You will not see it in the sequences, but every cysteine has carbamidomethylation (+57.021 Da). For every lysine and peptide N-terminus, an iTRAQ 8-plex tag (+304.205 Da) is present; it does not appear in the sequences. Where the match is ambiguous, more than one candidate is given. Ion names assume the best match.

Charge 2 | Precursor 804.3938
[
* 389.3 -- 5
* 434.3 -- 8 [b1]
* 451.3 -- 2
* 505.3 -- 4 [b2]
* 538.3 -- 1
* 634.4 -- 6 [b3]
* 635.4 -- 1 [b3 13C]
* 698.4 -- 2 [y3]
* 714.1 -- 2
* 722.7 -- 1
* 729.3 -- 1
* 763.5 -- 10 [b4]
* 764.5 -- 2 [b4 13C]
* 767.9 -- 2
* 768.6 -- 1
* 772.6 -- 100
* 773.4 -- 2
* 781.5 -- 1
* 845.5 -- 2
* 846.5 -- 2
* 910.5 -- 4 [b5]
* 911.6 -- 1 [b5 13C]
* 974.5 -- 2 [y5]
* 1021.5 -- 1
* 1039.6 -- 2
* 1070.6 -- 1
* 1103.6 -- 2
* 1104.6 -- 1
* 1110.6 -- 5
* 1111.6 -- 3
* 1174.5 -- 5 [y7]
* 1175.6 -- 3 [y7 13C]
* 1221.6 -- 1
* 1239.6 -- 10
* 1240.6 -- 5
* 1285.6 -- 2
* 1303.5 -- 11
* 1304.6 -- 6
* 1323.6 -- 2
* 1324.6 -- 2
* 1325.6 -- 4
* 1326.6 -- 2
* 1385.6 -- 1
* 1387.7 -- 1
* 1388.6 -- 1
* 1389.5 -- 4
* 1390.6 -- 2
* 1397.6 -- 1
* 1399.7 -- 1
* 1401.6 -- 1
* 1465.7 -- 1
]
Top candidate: EAEEM(+15.99)CSK
Certainty: 90%
PTMs: oxidation on M5 | Calculated mass: 1606.7792 Da | Explained intensity: 19% | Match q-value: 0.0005 | Observed mass: 1606.773 Da | Order taken from the database: C6-K8

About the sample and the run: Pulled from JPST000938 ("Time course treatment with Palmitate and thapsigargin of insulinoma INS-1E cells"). Organism(s): Rattus rattus. Conditions of this sample: material: INS-1E insulinoma cells; strain: INS-1E. Proteins were digested with trypsin. The instrument in this experiment was LTQ Orbitrap Velos; ions were fragmented by CID. Fragment tolerance: 0.5 m/z.